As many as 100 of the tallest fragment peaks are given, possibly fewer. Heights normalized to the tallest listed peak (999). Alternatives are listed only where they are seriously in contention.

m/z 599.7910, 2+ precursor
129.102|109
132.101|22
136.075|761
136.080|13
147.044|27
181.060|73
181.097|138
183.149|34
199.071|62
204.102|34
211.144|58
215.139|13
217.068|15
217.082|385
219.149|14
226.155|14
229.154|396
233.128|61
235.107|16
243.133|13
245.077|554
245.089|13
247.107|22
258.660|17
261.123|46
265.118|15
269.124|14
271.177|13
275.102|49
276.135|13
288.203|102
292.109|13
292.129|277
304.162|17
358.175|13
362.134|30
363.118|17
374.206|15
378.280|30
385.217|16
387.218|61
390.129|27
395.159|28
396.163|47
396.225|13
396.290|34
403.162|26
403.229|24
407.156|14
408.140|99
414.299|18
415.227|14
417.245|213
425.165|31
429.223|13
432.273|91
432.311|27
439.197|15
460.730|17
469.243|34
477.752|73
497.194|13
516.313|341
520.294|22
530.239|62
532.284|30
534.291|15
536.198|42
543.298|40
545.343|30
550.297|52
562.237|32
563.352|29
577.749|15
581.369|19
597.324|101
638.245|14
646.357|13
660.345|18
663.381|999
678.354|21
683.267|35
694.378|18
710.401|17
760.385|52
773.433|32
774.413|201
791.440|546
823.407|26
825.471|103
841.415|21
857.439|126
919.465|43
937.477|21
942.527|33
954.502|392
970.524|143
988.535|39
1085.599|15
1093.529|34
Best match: DEYQFVERL
Confidence: 0.99
Formula: C54H79N13O18
Theoretical neutral mass: 1197.5666 Da
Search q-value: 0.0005
Protein: Large ribosomal subunit protein mL49 (MRPL49, Q13405)
Measured neutral mass: 1197.567 Da
Order not fixed by the main ion series: D1-E2
Interpreted peaks:
y1	132.101
imm(Y)	136.075
a2	217.082
b2	245.077
y4++	258.660
y2-NH3	271.177
internal-QF	276.135
y2	288.203
internal-YQ	292.129
internal-VER	385.217
y6-H2O++	387.218
b3-H2O	390.129
y6++	396.225
b3	408.140
y3	417.245
internal-YQF	439.197
y7-NH3++	469.243
y7++	477.752
y4	516.313
internal-FVER	532.284
b4	536.198
y5-NH3	646.357
y5	663.381
b5	683.267
y6-H2O	773.433
y6-NH3	774.413
y6	791.440
y7-NH3	937.477
y7	954.502

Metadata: Taxonomy: Homo sapiens. The sample: strain: LP-1; material: cell line MHC class I immunopeptides; extract: 35% acetonitrile C18 elution. Enzyme: none (no digestion step). These are HCD spectra acquired on Q Exactive.